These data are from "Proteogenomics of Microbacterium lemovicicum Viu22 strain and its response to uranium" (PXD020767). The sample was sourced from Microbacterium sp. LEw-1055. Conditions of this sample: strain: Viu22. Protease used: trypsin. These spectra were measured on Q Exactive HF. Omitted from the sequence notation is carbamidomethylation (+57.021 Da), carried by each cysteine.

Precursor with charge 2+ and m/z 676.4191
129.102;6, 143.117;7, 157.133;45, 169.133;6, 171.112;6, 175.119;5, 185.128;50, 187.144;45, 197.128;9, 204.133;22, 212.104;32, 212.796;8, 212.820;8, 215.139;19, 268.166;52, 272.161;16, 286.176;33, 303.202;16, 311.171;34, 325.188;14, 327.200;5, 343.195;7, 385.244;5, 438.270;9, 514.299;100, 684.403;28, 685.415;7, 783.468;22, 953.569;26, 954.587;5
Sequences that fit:
  ALTIGIVGLPNVGK: confident
Calculated mass: 1350.8235 Da
Matched intensity: 93%
Backbone bonds with an ion: 8 of 13
Order taken from the database: A1-L2, G5-I6, G8-L9, P10-N11, G13-K14
Interpreted peaks: 204.133 (y2) | 303.202 (y3) | 514.299 (y5) | 684.403 (y7) | 783.468 (y8) | 953.569 (y10) | 185.128 (b2) | 286.176 (b3) | 129.102 (y1-H2O) | 268.166 (b3-H2O) | 438.270 (b5-H2O) | 157.133 (a2) | 143.117 (int(IG-CO)) | 171.112 (int(IG)) | 187.144 (int(LT-CO)) | 197.128 (int(LT-H2O)) | 212.104 (int(PN)) | 215.139 (int(LT)) | 272.161 (int(TIG)) | 311.171 (int(PNV)) | 325.188 (int(LPN)) | 327.200 (int(GIVG)) | 385.244 (int(LTIG))